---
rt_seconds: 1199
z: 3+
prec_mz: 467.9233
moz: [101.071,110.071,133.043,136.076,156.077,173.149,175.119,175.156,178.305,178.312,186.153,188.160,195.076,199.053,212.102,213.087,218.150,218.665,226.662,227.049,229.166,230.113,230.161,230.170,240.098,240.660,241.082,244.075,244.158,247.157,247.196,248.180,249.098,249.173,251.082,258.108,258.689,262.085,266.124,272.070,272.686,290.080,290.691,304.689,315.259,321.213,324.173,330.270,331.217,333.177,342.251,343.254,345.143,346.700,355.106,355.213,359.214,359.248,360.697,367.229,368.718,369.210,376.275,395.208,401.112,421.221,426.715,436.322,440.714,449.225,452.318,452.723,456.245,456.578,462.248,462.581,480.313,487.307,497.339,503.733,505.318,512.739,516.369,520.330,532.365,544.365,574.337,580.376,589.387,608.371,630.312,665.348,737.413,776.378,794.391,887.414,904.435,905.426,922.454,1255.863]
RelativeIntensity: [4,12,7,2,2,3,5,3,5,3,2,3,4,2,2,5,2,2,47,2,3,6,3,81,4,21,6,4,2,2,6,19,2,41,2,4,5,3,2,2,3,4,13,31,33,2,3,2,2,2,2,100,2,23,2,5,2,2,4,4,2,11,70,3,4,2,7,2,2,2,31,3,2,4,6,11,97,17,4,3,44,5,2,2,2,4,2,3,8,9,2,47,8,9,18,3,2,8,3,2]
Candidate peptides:
#1 [TMT6plex]-LHQEC[Carbamidomethyl]EK[TMT6plex], secure, 99%
Mods: a TMT 6/10/11-plex tag on the N-terminus, carbamidomethylation on C5 and a TMT 6/10/11-plex tag on K7
Explained intensity: 69%
Cleavages seen: 6 of 6
Observed mass: 1400.748 Da
Order taken from the database: none
Matched peaks:
- b1+, 343.254
- b2+, 480.313
- cleaved tag, 230.170
- y1+, 376.275
- y3+, 665.348
- y2+, 505.318
- a1+, 315.259
- b3++, 304.689
- a2+, 452.318
- b2++, 240.660
- y4+, 794.391
- y2-H2O+, 487.307
- imm H, 110.071
- b4++, 369.210
- b3+, 608.371
- y4-H2O+, 776.378
- y5-NH3+, 905.426
- b4+, 737.413
- imm C(cam), 133.043
- int(QE-CO), 230.113
- precursor-NH3+++, 462.248
- int(QE), 258.108
- b4-NH3++, 360.697
- int(QE-H2O), 240.098
- imm Q, 101.071
- int(EC[Carbamidomethyl]), 290.080
- y5+, 922.454
- a3+, 580.376
- y5-H2O++, 452.723
- y3-H2O++, 324.173
- int(EC[Carbamidomethyl]-CO), 262.085
- y3++, 333.177
- b5-NH3++, 440.714
- int(HQ), 266.124
- y5-H2O+, 904.435
- int(EC[Carbamidomethyl]-H2O), 272.070
- y2-H2O++, 244.158
- y1-NH3+, 359.248
- b5++, 449.225

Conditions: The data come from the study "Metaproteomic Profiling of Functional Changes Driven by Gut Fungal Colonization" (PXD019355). Origin (species): Mus musculus. Experimental condition: material: jejunal tissue. The digesting enzyme was trypsin. Spectra from Orbitrap Fusion Lumos, fragmentation method HCD.